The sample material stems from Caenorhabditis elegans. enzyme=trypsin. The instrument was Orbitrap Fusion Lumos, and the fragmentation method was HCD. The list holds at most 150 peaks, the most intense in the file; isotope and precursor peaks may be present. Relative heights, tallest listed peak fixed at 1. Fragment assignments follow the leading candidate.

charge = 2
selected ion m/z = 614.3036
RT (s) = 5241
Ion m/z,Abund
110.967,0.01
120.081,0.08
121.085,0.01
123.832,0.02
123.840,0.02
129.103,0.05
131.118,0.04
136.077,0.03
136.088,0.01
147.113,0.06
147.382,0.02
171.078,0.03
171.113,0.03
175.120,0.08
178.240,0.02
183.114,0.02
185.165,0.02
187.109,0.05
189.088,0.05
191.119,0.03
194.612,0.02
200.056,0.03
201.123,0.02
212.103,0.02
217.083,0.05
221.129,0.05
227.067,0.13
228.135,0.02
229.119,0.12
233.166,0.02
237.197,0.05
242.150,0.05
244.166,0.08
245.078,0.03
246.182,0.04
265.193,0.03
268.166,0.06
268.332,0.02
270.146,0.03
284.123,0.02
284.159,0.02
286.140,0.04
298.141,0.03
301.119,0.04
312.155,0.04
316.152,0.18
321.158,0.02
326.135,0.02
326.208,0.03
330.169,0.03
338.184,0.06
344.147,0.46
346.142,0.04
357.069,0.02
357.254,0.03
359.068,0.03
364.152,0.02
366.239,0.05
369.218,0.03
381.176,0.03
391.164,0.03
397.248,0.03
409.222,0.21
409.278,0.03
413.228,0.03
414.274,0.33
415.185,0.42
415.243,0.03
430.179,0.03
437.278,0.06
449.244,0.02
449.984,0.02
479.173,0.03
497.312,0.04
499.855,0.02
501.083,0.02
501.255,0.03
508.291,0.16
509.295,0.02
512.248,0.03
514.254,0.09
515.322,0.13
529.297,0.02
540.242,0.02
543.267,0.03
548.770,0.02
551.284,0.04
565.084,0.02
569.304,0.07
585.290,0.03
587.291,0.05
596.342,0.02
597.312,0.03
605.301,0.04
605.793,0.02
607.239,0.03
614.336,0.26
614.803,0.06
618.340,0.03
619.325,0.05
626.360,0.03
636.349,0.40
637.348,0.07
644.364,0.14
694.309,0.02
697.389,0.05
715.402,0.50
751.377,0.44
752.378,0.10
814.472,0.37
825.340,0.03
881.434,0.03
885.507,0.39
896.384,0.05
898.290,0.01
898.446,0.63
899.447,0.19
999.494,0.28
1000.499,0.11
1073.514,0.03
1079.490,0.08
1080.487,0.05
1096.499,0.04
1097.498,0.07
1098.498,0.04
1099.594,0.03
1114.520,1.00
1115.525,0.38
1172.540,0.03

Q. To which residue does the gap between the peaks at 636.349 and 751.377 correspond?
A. A residue mass of 115.027, that of aspartate (D), matches the observed gap of 115.028.

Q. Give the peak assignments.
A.
ion	m/z
immonium F	120.081
immonium F isotope	121.085
immonium Y	136.077
VA internal	171.113
y1	175.120
N[+0.9840]T-CO internal	189.088
a2	201.123
N[+0.9840]T internal	217.083
QV internal	228.135
b2	229.119
b3-H2O	312.155
y2-NH3	321.158
b3	330.169
y2	338.184
N[+0.9840]TF-H2O internal	346.142
N[+0.9840]TF internal	364.152
FDQ internal	391.164
y3	409.222
y4	508.291
y4 isotope	509.295
p-H2O++	605.301
p-NH3++	605.793
y5-NH3	619.325
y5	636.349
y5 isotope	637.348
y6	751.377
y6 isotope	752.378
y7	898.446
y7 isotope	899.447
y8	999.494
y8 isotope	1000.499
y9-NH3	1097.498
y9-NH3 isotope	1098.498
y9	1114.520
y9 isotope	1115.525

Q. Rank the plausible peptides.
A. IN[+0.9840]TFDQVAYR (prob. 99%)

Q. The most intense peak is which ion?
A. That's y9 at m/z 1114.520, in other words the last 9 residues (NTFDQVAYR), charge 1+.

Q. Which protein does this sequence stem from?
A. Vitellogenin-6 (vit-6, P18948), residues 1349 to 1358.

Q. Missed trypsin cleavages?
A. Zero.

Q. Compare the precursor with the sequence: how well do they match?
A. m/z calculated: 614.3039. Resulting error: -0.4 ppm.